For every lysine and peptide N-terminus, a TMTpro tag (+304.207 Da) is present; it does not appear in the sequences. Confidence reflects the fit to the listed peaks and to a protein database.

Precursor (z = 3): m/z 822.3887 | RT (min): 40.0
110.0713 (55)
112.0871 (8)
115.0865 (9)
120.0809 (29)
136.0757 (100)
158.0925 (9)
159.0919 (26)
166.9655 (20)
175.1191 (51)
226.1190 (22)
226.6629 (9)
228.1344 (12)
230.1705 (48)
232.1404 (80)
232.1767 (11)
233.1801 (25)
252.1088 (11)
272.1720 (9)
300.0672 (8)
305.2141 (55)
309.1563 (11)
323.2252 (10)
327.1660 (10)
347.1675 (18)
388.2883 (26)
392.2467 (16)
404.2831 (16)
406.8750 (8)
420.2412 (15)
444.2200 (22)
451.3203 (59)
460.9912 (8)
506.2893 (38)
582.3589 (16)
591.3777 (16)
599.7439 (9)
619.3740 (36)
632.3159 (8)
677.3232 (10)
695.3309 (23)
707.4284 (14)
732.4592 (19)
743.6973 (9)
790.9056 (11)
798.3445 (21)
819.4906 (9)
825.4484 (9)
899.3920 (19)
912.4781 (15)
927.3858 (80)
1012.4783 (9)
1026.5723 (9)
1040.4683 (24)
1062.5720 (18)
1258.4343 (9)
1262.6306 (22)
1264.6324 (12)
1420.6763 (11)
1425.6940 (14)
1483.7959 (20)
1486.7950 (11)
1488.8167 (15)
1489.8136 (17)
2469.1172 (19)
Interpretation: DMGSCEIYPQTIQHNPN(deam)GR [very high, 98%]
Mods: deamidation on N17 | Molecular formula: C97[13C]7H162N28[15N]2O35S2 | Calculated mass: 2464.1436 Da | Mass error: +0.3 ppm | Bond coverage: 10 of 18 | Source protein: Coatomer subunit beta' (COPB2, P35606) | Neutral mass: 2464.144 Da
Annotated peaks:
110.0713,imm H
112.0871,imm R-NH3
136.0757,imm Y
158.0925,y1-NH3
175.1191,y1
226.1190,PQ internal
232.1404,y2
252.1088,HN internal
305.2141,whole tag
309.1563,PQT-H2O internal
327.1660,PQT internal
347.1675,y3
392.2467,a1
420.2412,b1
444.2200,y4
677.3232,b4-H2O
695.3309,b4
798.3445,b5
899.3920,a6
927.3858,b6
1012.4783,a7
1040.4683,b7
1262.6306,y11
1425.6940,y12

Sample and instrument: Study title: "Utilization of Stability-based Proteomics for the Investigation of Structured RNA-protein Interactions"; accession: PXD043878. Sample source (organism): Homo sapiens. Conditions of this sample: strain: LNCaP; material: nuclear lysate. Cleavage enzyme: trypsin. Fragment spectra were generated by HCD and measured on Orbitrap Exploris 480.